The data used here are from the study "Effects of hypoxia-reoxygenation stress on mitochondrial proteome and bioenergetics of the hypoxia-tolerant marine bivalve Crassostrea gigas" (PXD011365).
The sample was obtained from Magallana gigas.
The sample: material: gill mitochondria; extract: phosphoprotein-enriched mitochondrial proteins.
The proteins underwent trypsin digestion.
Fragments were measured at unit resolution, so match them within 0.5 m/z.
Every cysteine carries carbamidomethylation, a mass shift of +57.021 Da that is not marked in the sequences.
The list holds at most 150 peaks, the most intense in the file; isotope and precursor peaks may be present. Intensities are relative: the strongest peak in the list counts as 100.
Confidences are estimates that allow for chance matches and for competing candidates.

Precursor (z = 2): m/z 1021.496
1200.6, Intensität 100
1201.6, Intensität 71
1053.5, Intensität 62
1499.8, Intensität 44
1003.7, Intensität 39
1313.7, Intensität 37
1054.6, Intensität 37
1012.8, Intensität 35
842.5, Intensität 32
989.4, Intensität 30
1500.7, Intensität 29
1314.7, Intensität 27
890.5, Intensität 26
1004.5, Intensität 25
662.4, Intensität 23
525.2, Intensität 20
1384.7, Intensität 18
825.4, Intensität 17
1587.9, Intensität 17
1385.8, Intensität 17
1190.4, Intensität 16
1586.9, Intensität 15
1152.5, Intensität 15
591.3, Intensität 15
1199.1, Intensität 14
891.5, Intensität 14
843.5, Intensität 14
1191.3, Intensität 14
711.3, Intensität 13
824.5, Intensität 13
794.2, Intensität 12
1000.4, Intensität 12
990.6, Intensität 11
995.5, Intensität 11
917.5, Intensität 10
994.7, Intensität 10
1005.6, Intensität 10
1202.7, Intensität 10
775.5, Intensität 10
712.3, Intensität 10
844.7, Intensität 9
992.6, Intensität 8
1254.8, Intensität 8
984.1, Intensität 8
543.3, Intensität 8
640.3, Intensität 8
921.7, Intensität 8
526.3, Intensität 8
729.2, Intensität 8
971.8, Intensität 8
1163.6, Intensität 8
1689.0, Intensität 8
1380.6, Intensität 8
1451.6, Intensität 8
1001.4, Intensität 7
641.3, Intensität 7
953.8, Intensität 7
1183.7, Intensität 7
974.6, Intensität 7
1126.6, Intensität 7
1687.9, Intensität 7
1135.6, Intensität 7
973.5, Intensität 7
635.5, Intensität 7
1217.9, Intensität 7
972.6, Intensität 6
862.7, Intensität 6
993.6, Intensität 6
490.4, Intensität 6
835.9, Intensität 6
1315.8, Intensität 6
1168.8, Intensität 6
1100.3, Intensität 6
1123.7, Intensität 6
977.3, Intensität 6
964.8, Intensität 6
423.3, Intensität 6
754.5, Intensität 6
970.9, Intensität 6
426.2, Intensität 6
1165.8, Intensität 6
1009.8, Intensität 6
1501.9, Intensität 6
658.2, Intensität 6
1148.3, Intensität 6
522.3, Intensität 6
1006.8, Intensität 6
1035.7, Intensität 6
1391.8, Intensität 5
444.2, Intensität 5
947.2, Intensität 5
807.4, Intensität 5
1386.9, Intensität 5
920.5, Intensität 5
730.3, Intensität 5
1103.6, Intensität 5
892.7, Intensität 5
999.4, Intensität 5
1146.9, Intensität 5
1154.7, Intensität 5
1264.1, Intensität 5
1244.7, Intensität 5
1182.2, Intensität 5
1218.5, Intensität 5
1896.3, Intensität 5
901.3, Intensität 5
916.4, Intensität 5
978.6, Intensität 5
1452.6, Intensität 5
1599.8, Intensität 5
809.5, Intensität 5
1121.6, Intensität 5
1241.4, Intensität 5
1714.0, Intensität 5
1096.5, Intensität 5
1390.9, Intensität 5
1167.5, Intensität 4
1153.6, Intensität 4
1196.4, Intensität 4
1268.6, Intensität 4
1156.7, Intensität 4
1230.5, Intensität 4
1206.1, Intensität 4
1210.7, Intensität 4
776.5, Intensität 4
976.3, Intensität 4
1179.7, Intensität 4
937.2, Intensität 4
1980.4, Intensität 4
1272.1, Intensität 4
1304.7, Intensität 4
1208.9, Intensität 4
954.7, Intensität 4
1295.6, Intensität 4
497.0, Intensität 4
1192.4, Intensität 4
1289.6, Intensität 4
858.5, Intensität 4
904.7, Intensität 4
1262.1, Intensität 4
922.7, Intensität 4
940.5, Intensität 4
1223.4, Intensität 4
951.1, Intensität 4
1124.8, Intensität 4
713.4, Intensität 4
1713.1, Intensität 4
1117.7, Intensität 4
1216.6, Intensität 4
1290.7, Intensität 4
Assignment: EAENVDALFYDIATELTK, 0.90
Matched intensity: 53%; Bond coverage: 12 of 17; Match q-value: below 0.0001; From protein: Ras-related protein Rab-30 (CGI_10027260, K1RPM0); Species: Magallana gigas; Residues the ladder does not order: E1-A2, E3-N4, E15-K18
Matched peaks:
m/z 426.2: b4-18
m/z 444.2: b4
m/z 490.4: y4
m/z 525.2: b5-18
m/z 543.3: b5
m/z 591.3: y5
m/z 640.3: b6-18
m/z 658.2: b6
m/z 662.4: y6
m/z 711.3: b7-18
m/z 729.2: b7
m/z 775.5: y7
m/z 776.5: y7 M+1
m/z 824.5: b8-18
m/z 825.4: b8-17
m/z 842.5: b8
m/z 843.5: b8 M+1
m/z 890.5: y8
m/z 891.5: y8 M+1
m/z 921.7: y16(2+)
m/z 989.4: b9
m/z 990.6: b9 M+1
m/z 1012.8: parent-18(2+)
m/z 1053.5: y9
m/z 1054.6: y9 M+1
m/z 1135.6: b10-17
m/z 1152.5: b10
m/z 1153.6: b10 M+1
m/z 1200.6: y10
m/z 1201.6: y10 M+1
m/z 1295.6: y11-18
m/z 1313.7: y11
m/z 1314.7: y11 M+1
m/z 1380.6: b12
m/z 1384.7: y12
m/z 1385.8: y12 M+1
m/z 1451.6: b13
m/z 1452.6: b13 M+1
m/z 1499.8: y13
m/z 1500.7: y13 M+1